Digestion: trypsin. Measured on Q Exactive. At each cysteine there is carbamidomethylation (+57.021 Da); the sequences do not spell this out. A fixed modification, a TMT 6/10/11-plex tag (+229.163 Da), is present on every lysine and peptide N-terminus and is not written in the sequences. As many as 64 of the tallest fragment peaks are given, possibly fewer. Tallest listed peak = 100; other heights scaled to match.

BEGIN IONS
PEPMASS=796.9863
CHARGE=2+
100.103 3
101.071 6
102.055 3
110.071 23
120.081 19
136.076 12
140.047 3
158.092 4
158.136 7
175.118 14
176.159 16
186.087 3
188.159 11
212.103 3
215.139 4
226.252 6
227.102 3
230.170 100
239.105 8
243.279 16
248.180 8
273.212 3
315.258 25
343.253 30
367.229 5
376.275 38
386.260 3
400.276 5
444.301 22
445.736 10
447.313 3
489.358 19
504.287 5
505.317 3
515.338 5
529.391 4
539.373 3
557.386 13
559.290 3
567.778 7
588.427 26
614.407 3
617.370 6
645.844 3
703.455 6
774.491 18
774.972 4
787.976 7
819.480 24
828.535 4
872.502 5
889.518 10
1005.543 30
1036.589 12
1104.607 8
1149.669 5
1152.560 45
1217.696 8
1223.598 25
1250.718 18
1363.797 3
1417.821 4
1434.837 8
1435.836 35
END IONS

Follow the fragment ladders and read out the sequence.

Converting the precursor at m/z 796.9863 (2+) to neutral mass gives 1591.958 Da.

y ladder, read from the C-terminal end, beginning with water plus a proton (19.018):
y1 376.275: +357.257 = K(+229.16)
y2 489.358: +113.083 = L/I
y3 588.427: +99.069 = V
y4 703.455: +115.028 = D
y5 774.491: +71.036 = A
y6 889.518: +115.027 = D
y7 1036.589: +147.071 = F
y8 1149.669: +113.080 = L/I
y9 1250.718: +101.049 = T
End of the y ladder to MH+: 342.25 = L/I with the terminal +229.16

b series | from N-terminus | start H+ (1.007):
b1 343.253: +342.246 = L/I with the terminal +229.16
b2 444.301: +101.048 = T
b3 557.386: +113.085 = L/I
b5 819.480: +262.094 = maybe D + F, or M + M; order not shown
b(n) 1005.543: +186.063 = maybe W, or A + D, or E + G; order not shown
b(n) 1104.607: +99.064 = V
b(n) 1217.696: +113.089 = L/I
What is left from the last b ion to MH+ less water: 357.26 = K(+229.16)

Matched to ITLFDADVLK, 1591.959 Da calc. Caveat: nothing in these steps tells L from I.

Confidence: secure, 99%
Ions assigned: Imm-F (120.081), int(TL) (215.139), tag ion (230.170), a1+ (315.258), b1+ (343.253), y1+ (376.275), b2+ (444.301), y2+ (489.358), a3+ (529.391), b3-H2O+ (539.373), b3+ (557.386), y3+ (588.427), y4+ (703.455), y5+ (774.491), p-H2O++ (787.976), b5+ (819.480), b6-H2O+ (872.502), y6+ (889.518), b7+ (1005.543), y7+ (1036.589), b8+ (1104.607), y8+ (1149.669), b9+ (1217.696), y9+ (1250.718)